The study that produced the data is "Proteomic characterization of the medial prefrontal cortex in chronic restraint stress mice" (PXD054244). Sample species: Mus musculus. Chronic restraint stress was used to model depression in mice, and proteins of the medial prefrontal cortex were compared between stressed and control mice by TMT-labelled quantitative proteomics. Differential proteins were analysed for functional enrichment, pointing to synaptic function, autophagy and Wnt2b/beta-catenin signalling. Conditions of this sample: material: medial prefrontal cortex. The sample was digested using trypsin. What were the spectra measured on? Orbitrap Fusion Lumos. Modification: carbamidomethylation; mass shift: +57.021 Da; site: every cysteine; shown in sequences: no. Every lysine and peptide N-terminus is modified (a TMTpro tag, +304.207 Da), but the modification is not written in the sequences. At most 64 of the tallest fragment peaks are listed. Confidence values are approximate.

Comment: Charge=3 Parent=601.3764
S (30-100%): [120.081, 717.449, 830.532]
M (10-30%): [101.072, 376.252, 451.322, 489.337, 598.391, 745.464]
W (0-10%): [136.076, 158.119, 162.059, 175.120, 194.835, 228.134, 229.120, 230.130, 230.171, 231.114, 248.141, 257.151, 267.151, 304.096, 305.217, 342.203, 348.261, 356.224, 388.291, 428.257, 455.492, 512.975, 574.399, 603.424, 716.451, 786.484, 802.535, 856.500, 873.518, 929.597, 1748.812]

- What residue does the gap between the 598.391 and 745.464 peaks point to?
  Difference 147.073, in line with phenylalanine (F) (residue mass 147.068).

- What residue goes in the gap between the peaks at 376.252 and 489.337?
  The gap is 113.085, which matches leucine or isoleucine (L/I), residue mass 113.084.

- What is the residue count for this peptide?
  10 residues.

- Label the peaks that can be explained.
  717.449	b4
830.532	b5
120.081	imm. F
451.322	y1
598.391	y2
489.337	b2
376.252	b1
745.464	y3
101.072	imm. Q
929.597	b6
305.217	tag ion
856.500	y4-17
802.535	a5
229.120	internal LD
228.134	internal VQ
873.518	y4
342.203	internal ILD
348.261	a1

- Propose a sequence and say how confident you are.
  AILDLVQFFK (confident, 99%)